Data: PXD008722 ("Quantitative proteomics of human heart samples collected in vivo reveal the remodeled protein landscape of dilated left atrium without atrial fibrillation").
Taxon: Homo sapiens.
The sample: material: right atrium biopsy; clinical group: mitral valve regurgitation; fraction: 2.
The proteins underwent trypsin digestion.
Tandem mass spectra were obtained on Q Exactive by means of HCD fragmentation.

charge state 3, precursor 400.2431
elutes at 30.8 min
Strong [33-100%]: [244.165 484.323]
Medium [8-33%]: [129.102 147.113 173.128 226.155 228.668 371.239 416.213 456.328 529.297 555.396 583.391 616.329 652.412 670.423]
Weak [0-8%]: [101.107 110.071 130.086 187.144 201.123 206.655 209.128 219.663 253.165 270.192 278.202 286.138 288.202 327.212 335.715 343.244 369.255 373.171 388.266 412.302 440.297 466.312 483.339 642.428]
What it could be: {"LRTIVSIGDPK": "99%"}
Modified residues: none
Formula: C53H95N15O16
Precursor mass error: -0.5 ppm
Explained intensity: 87%
Precursor neutral mass: 1197.707 Da
Residues whose order the peaks leave open: L1-R2, G8-D9
Peak identities:
Imm-K 101.107
y1-H2O 129.102
y1-NH3 130.086
y1 147.113
internal SI-CO 173.128
internal SI 201.123
y2-H2O 226.155
y2 244.165
b2-NH3 253.165
b2 270.192
internal IGD 286.138
b6(2+) 335.715
a3 343.244
b3 371.239
internal SIGD 373.171
y4 416.213
a4 456.328
b4-H2O 466.312
b4 484.323
y5 529.297
a5 555.396
b5 583.391
y6 616.329
a6 642.428
b6-H2O 652.412
b6 670.423